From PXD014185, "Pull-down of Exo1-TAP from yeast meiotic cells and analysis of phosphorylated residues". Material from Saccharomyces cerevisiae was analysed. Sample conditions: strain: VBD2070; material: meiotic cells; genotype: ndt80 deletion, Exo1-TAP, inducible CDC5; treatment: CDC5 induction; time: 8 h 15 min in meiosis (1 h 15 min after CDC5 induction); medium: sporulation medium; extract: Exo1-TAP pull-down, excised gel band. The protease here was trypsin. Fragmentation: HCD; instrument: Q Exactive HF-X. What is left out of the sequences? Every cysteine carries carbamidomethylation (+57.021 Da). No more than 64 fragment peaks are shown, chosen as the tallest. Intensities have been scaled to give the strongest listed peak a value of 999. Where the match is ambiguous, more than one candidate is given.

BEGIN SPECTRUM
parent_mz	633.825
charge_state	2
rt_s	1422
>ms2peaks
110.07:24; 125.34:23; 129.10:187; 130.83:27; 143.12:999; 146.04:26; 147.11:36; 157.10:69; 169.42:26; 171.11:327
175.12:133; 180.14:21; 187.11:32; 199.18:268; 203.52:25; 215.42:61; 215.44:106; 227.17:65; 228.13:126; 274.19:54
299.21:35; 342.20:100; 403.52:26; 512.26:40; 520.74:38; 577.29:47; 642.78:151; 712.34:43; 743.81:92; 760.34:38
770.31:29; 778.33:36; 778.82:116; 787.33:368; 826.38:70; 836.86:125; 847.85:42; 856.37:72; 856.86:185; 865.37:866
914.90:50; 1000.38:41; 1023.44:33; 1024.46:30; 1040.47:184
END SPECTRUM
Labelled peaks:
110.07 immonium H
129.10 y1-H2O
147.11 y1
199.18 a2
227.17 b2
342.20 b3
512.26 y4
520.74 y9²⁺
577.29 y10²⁺
712.34 y6
826.38 y7
1023.44 y9-NH3
1040.47 y9
Candidate: IIDVNAEHNNK
Certainty: very strong, 99%
Molecular formula: C53H87N17O19
Calculated mass: 1265.6364 Da
Intensity explained: 21%
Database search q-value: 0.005
Neutral mass: 1265.635 Da